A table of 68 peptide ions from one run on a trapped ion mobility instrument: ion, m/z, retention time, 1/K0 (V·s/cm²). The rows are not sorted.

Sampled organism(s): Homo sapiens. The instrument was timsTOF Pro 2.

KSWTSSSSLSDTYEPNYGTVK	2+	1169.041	57.2	1.275
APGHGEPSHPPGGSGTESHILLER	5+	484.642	38.2	0.884
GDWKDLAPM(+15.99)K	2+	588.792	49.5	0.948
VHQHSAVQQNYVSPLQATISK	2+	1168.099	52.1	1.322
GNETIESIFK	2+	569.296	65.9	0.908
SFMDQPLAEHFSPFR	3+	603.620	80.6	0.886
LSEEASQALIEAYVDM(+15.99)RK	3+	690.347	73.3	0.977
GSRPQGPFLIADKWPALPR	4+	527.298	76.0	0.870
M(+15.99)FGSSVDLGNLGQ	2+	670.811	74.3	0.958
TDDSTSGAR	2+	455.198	9.1	0.777
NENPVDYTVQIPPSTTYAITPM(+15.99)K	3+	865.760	79.4	0.974
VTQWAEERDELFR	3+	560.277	60.4	0.862
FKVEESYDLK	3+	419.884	49.4	0.797
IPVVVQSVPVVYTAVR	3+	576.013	82.4	0.895
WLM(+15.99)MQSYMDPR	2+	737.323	71.9	1.024
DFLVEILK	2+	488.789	87.7	0.857
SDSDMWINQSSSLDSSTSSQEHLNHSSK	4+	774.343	54.8	0.986
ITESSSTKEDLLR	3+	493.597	38.1	0.812
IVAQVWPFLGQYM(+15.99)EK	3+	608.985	88.9	0.905
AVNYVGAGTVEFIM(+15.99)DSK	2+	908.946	73.0	1.218
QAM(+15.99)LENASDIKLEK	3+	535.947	47.1	0.871
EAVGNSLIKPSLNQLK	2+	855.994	61.0	1.149
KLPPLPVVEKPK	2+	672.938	51.1	1.018
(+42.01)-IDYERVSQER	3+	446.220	32.0	0.776
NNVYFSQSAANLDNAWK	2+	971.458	72.2	1.161
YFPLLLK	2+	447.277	77.8	0.842
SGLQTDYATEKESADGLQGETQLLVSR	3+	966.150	71.4	1.047
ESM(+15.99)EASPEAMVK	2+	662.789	40.3	0.964
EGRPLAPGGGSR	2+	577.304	31.4	0.904
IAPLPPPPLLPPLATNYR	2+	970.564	95.2	1.161
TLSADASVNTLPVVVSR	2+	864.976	71.7	1.110
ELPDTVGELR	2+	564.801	36.2	0.925
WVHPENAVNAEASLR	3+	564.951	55.1	0.858
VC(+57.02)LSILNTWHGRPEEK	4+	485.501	61.3	0.807
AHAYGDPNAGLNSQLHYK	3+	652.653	42.8	0.980
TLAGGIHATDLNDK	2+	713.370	43.4	1.079
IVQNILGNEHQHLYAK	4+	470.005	49.2	0.799
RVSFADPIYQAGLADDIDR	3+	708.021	76.7	0.910
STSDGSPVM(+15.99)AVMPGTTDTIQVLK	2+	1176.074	79.3	1.295
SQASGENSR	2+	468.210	7.9	0.797
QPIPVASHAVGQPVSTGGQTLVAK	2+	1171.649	58.3	1.366
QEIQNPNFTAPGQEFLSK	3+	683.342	71.8	0.914
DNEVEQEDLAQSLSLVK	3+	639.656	80.6	0.915
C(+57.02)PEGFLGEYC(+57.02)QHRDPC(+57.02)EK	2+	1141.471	48.1	1.318
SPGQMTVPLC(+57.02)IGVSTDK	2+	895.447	73.9	1.158
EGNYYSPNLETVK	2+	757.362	55.7	1.026
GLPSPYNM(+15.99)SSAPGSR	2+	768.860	47.1	1.023
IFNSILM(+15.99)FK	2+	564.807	78.4	0.910
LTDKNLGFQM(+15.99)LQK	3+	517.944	51.3	0.800
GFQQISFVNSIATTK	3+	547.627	76.4	0.856
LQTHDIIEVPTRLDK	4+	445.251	59.0	0.824
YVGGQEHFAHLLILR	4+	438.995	65.5	0.831
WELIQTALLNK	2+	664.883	82.4	0.974
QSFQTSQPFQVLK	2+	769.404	67.1	1.047
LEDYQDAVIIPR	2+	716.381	67.8	1.011
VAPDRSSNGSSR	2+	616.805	31.8	0.930
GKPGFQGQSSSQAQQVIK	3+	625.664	36.9	0.884
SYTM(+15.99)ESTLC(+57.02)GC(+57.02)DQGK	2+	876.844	37.0	1.084
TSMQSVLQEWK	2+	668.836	70.4	0.998
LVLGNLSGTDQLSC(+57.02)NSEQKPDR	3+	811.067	60.3	0.991
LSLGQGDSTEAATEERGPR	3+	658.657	43.8	0.962
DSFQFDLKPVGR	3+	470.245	66.1	0.834
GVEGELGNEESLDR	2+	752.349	52.0	1.017
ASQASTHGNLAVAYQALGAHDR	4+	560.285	51.9	0.919
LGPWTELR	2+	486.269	63.0	0.854
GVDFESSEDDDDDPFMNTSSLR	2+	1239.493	78.9	1.277
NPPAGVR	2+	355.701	36.2	0.728
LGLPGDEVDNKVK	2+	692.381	49.3	1.038